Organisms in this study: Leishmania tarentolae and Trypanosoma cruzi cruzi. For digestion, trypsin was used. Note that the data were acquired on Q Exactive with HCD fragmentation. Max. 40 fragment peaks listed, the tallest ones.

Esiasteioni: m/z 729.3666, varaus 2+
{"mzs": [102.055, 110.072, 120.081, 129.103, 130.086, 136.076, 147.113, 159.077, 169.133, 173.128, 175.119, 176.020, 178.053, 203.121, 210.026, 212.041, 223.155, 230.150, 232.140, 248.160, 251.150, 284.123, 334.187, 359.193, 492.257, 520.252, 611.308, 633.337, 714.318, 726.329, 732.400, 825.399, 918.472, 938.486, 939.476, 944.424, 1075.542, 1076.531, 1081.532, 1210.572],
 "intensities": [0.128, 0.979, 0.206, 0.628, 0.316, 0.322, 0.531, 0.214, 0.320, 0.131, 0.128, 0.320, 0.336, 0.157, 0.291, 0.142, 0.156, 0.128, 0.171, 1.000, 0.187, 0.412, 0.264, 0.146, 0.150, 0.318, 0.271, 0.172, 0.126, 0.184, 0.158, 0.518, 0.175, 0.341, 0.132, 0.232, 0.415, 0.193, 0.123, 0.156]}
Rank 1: DAPVHIVDAYETK
Confidence: confident, 99%
Share of listed intensity explained: 74%; Backbone bonds with an ion: 10 of 12; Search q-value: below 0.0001; Protein match: Major vault protein (LtaPh_0500700, A0A640KE01); Residues: 256-268; Taxon: Leishmania tarentolae; Observed mass: 1456.719 Da
Ion assignments:
- E immonium, 102.055
- H immonium, 110.072
- y1-18, 129.103
- y1-17, 130.086
- Y immonium, 136.076
- y1, 147.113
- a2, 159.077
- internal-HI-28, 223.155
- y2-18, 230.150
- y2, 248.160
- internal-HI, 251.150
- b3, 284.123
- internal-PVH, 334.187
- y3-18, 359.193
- a5, 492.257
- b5, 520.252
- y5, 611.308
- b6, 633.337
- y6, 726.329
- b7, 732.400
- y7, 825.399
- b9, 918.472
- y8, 938.486
- y9, 1075.542
- b10, 1081.532
- b11, 1210.572